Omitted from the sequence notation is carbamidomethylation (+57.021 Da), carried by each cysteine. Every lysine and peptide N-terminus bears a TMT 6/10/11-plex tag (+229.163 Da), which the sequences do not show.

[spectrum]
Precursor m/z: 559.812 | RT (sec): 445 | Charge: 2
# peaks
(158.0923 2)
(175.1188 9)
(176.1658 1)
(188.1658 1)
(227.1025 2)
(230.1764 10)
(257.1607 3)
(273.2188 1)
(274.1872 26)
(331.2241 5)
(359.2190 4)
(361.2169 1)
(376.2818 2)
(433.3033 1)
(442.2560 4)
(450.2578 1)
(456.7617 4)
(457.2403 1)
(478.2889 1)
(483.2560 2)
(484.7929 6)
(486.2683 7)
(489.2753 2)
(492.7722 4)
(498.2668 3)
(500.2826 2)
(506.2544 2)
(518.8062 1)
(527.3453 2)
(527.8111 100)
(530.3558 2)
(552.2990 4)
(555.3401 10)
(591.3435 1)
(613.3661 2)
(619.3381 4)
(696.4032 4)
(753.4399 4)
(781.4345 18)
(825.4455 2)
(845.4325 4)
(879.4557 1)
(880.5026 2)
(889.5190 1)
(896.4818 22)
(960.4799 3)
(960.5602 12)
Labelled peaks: 175.12: y1 +R, 274.19: y2 +V, 500.28: y4 +PE, 613.37: y5 +L, 359.22: b1 +E, 506.25: b2 +M[Oxidation], 619.34: b3 +L, 845.43: b5 +PE, 158.09: y1-NH3, 257.16: y2-NH3, 483.26: y4-NH3, 696.40: y6-CH4SO, 781.43: b5-CH4SO, 880.50: b6-CH4SO, 331.22: a1, 591.34: a3, 527.81: prec-CH4SO^2
Shortlist:
* EM[Oxidation]LPEVR: strong, 95%
Elemental formula: C45[13C]4H84N11[15N]O15S; Protein: Glycerol kinase (glpK, P0A6F4); Organism: Escherichia coli; Order taken from the database: P4-E5

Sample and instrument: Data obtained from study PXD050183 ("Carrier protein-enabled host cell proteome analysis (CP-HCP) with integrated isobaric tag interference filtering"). This sample is of Escherichia coli origin. The study tests how a high-abundance recombinant protein (BSA) interferes with quantification of E. coli host cell proteins in TMT-multiplexed carrier-proteome experiments. It compares MS2 and MS3 (SPS with real-time search) acquisition methods and introduces an interference detection channel to flag co-isolation and co-fragmentation. Sample details: strain: DH5-alpha; material: cell lysate digest; medium: LB broth. Digestion was done with trypsin. The fragmentation method was HCD, and the measurements were made on Orbitrap Fusion.